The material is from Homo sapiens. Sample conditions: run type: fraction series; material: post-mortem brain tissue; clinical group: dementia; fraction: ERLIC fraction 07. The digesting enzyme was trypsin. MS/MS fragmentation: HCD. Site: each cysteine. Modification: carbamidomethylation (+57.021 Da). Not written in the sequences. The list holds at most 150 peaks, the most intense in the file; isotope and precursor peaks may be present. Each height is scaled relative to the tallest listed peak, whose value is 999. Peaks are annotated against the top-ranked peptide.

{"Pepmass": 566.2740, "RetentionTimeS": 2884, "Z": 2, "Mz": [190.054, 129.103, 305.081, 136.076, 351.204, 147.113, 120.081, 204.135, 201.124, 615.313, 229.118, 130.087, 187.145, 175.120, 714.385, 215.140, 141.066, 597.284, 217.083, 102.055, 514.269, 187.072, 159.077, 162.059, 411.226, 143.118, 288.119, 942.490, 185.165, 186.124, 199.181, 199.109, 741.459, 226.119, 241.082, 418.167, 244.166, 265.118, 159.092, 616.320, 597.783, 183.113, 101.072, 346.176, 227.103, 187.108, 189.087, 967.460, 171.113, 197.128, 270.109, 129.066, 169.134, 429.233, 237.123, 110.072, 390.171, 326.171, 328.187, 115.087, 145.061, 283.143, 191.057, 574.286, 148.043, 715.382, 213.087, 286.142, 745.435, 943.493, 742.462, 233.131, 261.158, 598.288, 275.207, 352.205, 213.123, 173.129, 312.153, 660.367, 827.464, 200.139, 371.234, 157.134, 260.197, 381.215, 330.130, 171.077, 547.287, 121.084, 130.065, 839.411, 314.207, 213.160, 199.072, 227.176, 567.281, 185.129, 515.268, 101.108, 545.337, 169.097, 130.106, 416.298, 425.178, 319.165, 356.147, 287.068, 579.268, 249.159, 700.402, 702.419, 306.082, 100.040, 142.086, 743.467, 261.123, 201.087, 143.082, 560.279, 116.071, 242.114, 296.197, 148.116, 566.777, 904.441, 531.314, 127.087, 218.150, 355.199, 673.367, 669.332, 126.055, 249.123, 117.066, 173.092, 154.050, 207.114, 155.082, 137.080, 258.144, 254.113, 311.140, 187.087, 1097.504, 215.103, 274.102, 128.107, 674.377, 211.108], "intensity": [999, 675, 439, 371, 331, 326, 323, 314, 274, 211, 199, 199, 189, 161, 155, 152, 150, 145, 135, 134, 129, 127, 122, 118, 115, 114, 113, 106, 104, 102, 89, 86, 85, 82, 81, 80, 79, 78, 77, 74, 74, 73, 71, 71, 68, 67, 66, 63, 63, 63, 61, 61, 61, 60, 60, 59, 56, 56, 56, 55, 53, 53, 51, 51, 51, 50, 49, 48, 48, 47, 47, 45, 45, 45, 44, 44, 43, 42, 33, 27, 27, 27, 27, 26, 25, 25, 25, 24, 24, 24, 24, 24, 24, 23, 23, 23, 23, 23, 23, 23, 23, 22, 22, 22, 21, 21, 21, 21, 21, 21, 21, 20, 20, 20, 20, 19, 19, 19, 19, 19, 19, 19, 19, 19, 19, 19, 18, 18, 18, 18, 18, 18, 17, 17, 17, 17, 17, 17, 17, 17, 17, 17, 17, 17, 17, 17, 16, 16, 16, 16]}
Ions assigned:
mz,ion
101.108,imm(K)
120.081,imm(F)
121.084,imm(F) iso1
129.103,y1-H2O
130.087,y1-NH3
130.106,y1-H2O iso1
136.076,imm(Y)
137.080,imm(Y) iso1
147.113,y1
148.116,y1 iso1
162.059,a1
173.129,internal-VT-CO
183.113,internal-VT-H2O
185.165,internal-LV-CO
186.124,y2-H2O
187.108,y2-NH3
190.054,b1
191.057,b1 iso1
201.124,internal-VT
204.135,y2
213.160,internal-LV
229.118,internal-DL
237.123,internal-TY-CO
241.082,b2-CH4SO
249.123,y4-NH3++
265.118,internal-TY
283.143,internal-YF-CO
287.068,b2-H2O
296.197,internal-LVT-H2O
305.081,b2
306.082,b2 iso1
311.140,internal-YF
314.207,internal-LVT
328.187,internal-DLV
351.204,y3
352.205,y3 iso1
390.171,a3
418.167,b3
429.233,internal-DLVT
514.269,y4
615.313,y5
616.320,y5 iso1
714.385,y6
715.382,y6 iso1
827.464,y7
942.490,y8
943.493,y8 iso1
Assignment: (ac)-M(ox)DLVTYFGK
Confidence: secure
Other candidates: none
PTMs: acetylation on the N-terminus and oxidation on M1
Precursor error: +1.5 ppm
Intensity explained: 58%
Bond coverage: 8 of 8
Organism: Homo sapiens
Measured neutral mass: 1130.533 Da